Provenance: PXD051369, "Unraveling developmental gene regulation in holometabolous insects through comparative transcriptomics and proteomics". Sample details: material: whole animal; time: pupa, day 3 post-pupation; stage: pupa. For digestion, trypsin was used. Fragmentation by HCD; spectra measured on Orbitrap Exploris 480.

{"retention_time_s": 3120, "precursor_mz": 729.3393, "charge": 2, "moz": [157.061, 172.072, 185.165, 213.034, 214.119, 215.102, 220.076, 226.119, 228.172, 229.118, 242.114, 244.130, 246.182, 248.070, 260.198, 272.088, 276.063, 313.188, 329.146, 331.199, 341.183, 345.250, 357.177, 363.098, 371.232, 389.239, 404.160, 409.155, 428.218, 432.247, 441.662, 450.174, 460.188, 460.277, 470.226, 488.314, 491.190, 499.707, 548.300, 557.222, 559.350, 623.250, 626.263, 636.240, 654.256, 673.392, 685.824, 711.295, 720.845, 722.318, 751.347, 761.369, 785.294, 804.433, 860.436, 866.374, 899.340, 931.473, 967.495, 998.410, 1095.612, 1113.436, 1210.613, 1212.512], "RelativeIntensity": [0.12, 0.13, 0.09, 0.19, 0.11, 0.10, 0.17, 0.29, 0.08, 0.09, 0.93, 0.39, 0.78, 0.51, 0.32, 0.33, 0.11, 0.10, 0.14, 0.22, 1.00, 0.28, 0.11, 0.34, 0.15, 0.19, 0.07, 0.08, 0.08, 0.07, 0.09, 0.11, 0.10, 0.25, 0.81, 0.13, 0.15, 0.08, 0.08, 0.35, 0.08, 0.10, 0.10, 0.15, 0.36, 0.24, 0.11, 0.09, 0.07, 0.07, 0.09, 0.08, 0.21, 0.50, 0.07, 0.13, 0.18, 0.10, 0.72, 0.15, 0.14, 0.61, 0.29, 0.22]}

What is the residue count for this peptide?
It has 12 residues.

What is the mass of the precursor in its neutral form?
Evaluating 2 × (m/z − 1.00728) gives 1456.664 Da.

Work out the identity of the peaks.
214.119 internal NV, 215.102 internal VD, 220.076 a2, 228.172 y2-H2O, 244.130 internal DK, 246.182 y2, 248.070 b2, 276.063 internal C(+57.02)D, 329.146 internal NVD, 345.250 y3, 363.098 b3, 404.160 internal C(+57.02)DK, 409.155 internal YMN, 428.218 internal NVDV, 441.662 b7-NH3 2+, 450.174 b7 2+, 460.188 internal MNVD, 460.277 y4, 491.190 b4, 499.707 b8 2+, 548.300 y9 2+, 557.222 b9 2+, 559.350 y5, 626.263 a5, 636.240 b5-H2O, 654.256 b5, 673.392 y6, 685.824 y11 2+, 785.294 b6, 804.433 y7, 899.340 b7, 967.495 y8, 998.410 b8, 1113.436 b9, 1210.613 y10, 1212.512 b10

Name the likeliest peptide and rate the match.
SC(+57.02)DKYMNVDVVK, 0.90

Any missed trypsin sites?
1, C-terminal to K4.